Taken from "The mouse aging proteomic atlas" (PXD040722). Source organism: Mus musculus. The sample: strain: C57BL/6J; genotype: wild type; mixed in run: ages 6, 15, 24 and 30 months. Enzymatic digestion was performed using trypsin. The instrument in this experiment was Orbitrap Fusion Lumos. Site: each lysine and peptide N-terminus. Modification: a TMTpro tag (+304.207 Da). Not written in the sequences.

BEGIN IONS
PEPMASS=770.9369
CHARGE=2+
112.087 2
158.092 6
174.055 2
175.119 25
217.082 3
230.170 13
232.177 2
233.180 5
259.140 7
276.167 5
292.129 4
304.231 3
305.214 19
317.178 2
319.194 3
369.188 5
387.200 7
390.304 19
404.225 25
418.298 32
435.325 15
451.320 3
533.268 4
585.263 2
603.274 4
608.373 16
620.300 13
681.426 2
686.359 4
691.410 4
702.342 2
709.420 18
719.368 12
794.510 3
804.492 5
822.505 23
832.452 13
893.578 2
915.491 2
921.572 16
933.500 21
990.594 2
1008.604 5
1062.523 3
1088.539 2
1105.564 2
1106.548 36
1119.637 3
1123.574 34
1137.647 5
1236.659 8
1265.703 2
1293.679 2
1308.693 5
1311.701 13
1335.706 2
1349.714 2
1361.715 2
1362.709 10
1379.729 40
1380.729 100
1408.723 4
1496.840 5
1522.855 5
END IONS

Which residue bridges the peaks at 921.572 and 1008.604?
The two peaks differ by 87.032; this matches serine (S), residue mass 87.032.

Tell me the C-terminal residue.
Arginine, i.e. R.

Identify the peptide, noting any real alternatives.
LW[Trp->Kynurenin]TLVSEQTR (90%)

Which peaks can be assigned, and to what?
R-NH3 immonium = 112.09; y1-NH3 = 158.09; y1 = 175.12; int. SE = 217.08; y2-NH3 = 259.14; y2 = 276.17; int. W[Trp->Kynurenin]T = 292.13; tag ion = 305.21; y3-NH3 = 387.20; a1 = 390.30; y3 = 404.23; b1 = 418.30; y4 = 533.27; y5-NH3 = 603.27; b2 = 608.37; y5 = 620.30; a3 = 681.43; b3-H2O = 691.41; y6-NH3 = 702.34; b3 = 709.42; y6 = 719.37; a4 = 794.51; b4-H2O = 804.49; b4 = 822.51; y7 = 832.45; a5 = 893.58; y8-H2O = 915.49; b5 = 921.57; y8 = 933.50; b6-H2O = 990.59; b6 = 1008.60; y9-H2O = 1105.56; y9-NH3 = 1106.55; b7-H2O = 1119.64; y9 = 1123.57; b7 = 1137.65; b8 = 1265.70

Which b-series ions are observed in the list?
b1, b2, b3, b4, b5, b6, b7 and b8.

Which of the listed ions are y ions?
y1, y2, y3, y4, y5, y6, y7, y8 and y9.

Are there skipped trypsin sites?
Zero.

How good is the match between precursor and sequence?
Calculated m/z 770.9364 implies an error of +0.7 ppm.